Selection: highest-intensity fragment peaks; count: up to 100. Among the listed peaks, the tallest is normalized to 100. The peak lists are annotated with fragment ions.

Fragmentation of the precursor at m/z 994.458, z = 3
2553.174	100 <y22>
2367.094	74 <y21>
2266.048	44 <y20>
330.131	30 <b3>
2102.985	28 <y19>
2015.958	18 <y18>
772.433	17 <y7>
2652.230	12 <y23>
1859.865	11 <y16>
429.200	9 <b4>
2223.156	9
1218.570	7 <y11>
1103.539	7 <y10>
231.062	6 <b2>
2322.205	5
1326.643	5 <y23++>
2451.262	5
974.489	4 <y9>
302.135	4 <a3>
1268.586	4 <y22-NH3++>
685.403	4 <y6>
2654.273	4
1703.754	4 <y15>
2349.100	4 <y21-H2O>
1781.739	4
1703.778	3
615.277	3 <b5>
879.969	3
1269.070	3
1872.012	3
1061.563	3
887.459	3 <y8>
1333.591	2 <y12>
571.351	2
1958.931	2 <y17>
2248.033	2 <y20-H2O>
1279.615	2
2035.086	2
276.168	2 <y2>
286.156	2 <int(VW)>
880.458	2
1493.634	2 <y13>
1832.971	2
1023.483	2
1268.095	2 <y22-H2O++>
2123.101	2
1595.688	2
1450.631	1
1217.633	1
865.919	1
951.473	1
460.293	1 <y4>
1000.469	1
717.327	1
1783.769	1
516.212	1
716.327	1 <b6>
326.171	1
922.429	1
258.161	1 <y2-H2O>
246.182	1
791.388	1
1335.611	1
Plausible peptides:
#1 DDVVWTYSGVRPLC[+57.0215]DDESDSPQAITR (almost certain, 99%)
Modified residues: carbamidomethylation on C14
Intensity explained: 85%
Bonds covered: 20 of 25
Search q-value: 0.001
Measured neutral mass: 2980.352 Da
Residues the ladder does not order: P12-L13, P21-Q22, A23-I24, T25-R26

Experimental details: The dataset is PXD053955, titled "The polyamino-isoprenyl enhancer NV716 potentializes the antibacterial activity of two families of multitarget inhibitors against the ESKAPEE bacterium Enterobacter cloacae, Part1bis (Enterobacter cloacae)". Sample organism: Enterobacter cloacae. Recorded for this sample: strain: ATCC 23355; material: cell lysate; extract: streptavidin enrichment of click-labelled proteins. The digestion used trypsin. For these measurements the instrument was Q Exactive Plus. These are deconvoluted peaks, so an ion of higher charge, the precursor included, can appear at its 1+ m/z.